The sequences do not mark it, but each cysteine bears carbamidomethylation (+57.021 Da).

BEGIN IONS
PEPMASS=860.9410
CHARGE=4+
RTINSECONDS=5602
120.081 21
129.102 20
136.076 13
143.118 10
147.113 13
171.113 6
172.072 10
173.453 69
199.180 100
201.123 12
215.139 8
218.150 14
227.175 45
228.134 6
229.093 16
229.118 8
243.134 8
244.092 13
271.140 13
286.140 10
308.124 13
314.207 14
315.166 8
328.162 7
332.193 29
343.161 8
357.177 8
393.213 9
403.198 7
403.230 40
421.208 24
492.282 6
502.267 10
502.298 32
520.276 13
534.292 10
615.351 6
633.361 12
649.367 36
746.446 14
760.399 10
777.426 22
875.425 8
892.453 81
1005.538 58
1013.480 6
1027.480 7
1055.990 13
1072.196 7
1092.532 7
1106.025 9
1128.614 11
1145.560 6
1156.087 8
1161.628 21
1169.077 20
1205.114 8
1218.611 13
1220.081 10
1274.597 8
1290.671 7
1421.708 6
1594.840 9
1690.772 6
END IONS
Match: IISYGLVPDRDDKAFSIEMEGVIDQFVANAK 90%; or IISYGVLPDRDDKAFSIEMEGVIDQFVANAK 10%
These differ by one swap of neighbours.
Modifications: none
Monoisotopic mass: 3439.7334 Da
Precursor error: +0.4 ppm
Matched intensity: 72%
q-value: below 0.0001
Organism: Sulfurospirillum multivorans
Observed mass: 3439.735 Da
Order not shown by the fragments: Y4-G5, L6-V7, P8-E18
What each peak is (top candidate): 147.113 is y1+ +K; 218.150 is y2+ +A; 332.193 is y3+ +N; 403.230 is y4+ +A; 502.298 is y5+ +V; 649.367 is y6+ +F; 777.426 is y7+ +Q; 892.453 is y8+ +D; 1005.538 is y9+ +I; 1161.628 is y11+ +GV; 1290.671 is y12+ +E; 1421.708 is y13+ +M; 1072.196 is y29+++; 227.175 is b2+ +II; 314.207 is b3+ +S; 534.292 is b5+ +YG; 746.446 is b7+ +LV; 1169.077 is b21++; 1218.611 is b22++ +V; 129.102 is y1-H2O+; 201.123 is y2-NH3+; 315.166 is y3-NH3+; 760.399 is y7-NH3+; 875.425 is y8-NH3+; 199.180 is a2+; 143.118 is GL-CO internal; 171.113 is GL internal; 215.139 is IE-CO internal; 229.118 is ID internal; 243.134 is IE internal; 244.092 is DQ internal; 286.140 is EGV internal; 308.124 is SYG internal; 357.177 is IDQ internal; 421.208 is ISYG internal; 120.081 is imm(F); 136.076 is imm(Y)

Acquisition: Species in the dataset: Sulfurospirillum multivorans and Sulfurospirillum cavolei NBRC 109482. Sample details: material: cells; extract: crude extract, short SDS gel cleanup. Digestion was done with trypsin. Fragmentation: HCD; instrument: Orbitrap Fusion.